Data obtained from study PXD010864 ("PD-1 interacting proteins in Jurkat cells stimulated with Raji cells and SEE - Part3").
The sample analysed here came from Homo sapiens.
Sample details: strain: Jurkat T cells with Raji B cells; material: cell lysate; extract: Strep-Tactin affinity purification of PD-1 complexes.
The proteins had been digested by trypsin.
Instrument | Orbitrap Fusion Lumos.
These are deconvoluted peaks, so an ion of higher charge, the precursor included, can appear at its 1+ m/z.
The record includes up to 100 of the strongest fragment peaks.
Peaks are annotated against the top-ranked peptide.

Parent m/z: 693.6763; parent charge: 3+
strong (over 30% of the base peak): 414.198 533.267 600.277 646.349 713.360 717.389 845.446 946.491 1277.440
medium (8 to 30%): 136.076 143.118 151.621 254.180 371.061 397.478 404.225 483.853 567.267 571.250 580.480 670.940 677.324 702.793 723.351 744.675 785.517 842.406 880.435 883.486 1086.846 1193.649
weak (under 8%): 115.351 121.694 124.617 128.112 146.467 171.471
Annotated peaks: 404.23 = y4; 533.27 = y5; 646.35 = y6; 717.39 = y7; 845.45 = y8; 946.49 = y9; 414.20 = b3; 600.28 = b4; 713.36 = b5; 842.41 = b6; 143.12 = a1; 136.08 = Imm-Y
Candidate peptides:
1) [+57.0215]-IDQWLEQYTQAIETAGR, moderate, 70%
2) other, very low, 30%
Precursor neutral mass: 2078.007 Da